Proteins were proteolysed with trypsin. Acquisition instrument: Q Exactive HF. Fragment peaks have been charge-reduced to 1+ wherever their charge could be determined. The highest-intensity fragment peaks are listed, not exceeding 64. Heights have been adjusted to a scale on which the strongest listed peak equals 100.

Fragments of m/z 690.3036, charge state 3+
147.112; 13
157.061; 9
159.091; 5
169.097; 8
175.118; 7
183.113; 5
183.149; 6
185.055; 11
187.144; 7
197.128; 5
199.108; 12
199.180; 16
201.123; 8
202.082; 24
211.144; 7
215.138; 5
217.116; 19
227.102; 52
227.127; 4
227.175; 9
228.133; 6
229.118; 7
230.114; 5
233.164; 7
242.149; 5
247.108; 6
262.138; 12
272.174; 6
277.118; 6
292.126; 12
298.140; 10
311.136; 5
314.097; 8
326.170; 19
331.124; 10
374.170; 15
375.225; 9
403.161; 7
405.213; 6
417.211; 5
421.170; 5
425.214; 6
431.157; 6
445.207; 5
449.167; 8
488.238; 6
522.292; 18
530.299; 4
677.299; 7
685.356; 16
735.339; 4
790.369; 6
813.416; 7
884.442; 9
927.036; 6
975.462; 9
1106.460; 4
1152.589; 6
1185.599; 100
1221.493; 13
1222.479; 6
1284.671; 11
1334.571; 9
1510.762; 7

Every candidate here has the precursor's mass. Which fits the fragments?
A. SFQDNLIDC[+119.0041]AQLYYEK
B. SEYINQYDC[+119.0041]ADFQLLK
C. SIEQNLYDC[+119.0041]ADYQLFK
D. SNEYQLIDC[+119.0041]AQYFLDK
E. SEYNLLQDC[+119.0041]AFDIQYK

The answer is D. In terms of matched b and y ions, the counts are 1 for A, 4 for B, 7 for C, 13 for D and 5 for E.

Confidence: 90%
Assigned peaks: 202.082 b2 | 522.292 y4 | 685.356 y5 | 147.112 y1 | 1221.493 y9 | 262.138 y2 | 185.055 b2-NH3 | 331.124 b3 | 375.225 y3 | 1334.571 y10 | 884.442 y7 | 314.097 b3-NH3 | 813.416 y6 | 403.161 int. EYQ-H2O | 405.213 int. YQL | 421.170 int. EYQ | 735.339 b6 | 1106.460 y8